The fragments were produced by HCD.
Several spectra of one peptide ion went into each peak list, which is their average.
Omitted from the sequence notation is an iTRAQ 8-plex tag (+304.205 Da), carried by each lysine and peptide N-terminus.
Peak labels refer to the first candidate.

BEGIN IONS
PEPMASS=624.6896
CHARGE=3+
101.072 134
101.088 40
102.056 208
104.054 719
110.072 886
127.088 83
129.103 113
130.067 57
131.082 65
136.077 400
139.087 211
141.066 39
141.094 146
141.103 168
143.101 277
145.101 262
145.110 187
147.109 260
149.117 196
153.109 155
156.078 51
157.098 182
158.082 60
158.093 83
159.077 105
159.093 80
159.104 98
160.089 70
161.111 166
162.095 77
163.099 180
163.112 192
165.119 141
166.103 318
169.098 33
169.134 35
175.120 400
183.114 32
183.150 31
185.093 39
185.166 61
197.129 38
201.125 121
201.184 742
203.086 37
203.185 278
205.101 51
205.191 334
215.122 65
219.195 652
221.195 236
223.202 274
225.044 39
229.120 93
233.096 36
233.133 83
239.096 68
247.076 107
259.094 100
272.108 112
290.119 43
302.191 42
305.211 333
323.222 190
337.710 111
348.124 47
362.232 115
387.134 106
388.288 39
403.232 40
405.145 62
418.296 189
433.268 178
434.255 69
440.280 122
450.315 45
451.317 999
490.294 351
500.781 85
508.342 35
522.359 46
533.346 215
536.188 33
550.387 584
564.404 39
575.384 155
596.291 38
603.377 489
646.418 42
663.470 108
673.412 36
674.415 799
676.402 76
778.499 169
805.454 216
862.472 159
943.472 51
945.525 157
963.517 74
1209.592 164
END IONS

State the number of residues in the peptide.
It has 13 residues.

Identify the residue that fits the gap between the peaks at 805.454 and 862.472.
gap=57.018; residue=glycine (G); residue mass=57.021

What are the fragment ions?
104.054 [M immonium], 272.108 [MGT-H2O internal], 290.119 [MGT internal], 305.211 [whole tag], 348.124 [TMD internal], 362.232 [b(1)], 405.145 [GTMD internal], 433.268 [b(2)], 451.317 [y(1)], 490.294 [b(3)], 550.387 [y(2)], 575.384 [a(4)], 603.377 [b(4)], 646.418 [a(5)], 663.470 [y(3)], 674.415 [b(5)], 778.499 [y(4)], 805.454 [b(6)], 862.472 [b(7)], 963.517 [b(8)], 1209.592 [b(10)]

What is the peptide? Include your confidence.
1. GAGLAMGTMDIVK - very strong

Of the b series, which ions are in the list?
b1, b2, b3, b4, b5, b6, b7, b8 and b10.